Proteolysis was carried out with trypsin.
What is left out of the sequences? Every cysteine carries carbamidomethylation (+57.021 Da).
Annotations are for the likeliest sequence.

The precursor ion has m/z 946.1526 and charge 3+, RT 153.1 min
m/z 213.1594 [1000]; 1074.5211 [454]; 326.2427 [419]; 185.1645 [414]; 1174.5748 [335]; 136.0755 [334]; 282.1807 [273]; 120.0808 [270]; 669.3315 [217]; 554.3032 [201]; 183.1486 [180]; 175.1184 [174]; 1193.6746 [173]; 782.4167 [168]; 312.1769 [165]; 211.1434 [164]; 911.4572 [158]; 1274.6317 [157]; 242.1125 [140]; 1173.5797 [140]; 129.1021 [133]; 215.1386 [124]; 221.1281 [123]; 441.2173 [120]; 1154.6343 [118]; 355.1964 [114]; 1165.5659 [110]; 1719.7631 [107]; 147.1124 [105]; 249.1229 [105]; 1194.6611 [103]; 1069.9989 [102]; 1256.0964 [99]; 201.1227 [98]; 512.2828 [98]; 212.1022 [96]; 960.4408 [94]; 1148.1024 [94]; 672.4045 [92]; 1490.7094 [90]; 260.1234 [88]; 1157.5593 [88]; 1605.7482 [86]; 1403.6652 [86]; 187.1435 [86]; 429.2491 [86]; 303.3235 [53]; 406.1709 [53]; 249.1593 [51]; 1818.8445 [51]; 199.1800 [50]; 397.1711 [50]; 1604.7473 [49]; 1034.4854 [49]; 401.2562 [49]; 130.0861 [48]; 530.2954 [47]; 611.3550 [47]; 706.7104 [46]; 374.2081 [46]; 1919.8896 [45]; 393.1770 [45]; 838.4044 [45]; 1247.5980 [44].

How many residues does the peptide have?
The peptide is 24 residues long.

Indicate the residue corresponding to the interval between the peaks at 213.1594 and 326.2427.
The separation is 113.0833, consistent with leucine or isoleucine (L/I) at residue mass 113.0841.

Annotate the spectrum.
immonium F = 120.0808 | immonium Y = 136.0755 | y1 = 175.1184 | int(PL-CO) = 183.1486 | a2 = 185.1645 | int(TV) = 201.1227 | int(PL) = 211.1434 | b2 = 213.1594 | int(FT-CO) = 221.1281 | int(FT) = 249.1229 | int(PLA) = 282.1807 | y2 = 312.1769 | b3 = 326.2427 | int(IYP) = 374.2081 | int(PLAF) = 429.2491 | y3 = 441.2173 | int(PLAFT) = 530.2954 | y4 = 554.3032 | y5 = 669.3315 | y6 = 782.4167 | y7 = 911.4572 | y16++ = 960.4408 | y8 = 1074.5211 | y20-H2O++ = 1165.5659 | y9 = 1173.5797 | y20++ = 1174.5748 | y21-NH3++ = 1247.5980 | y21++ = 1256.0964 | y10 = 1274.6317 | y11 = 1403.6652 | y12 = 1490.7094 | y13 = 1604.7473 | y13 M+1 = 1605.7482 | y14 = 1719.7631 | y15 = 1818.8445 | y16 = 1919.8896

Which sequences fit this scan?
1. VLIYPLAFTVDNSETVYELDIEHR (confidence 0.99)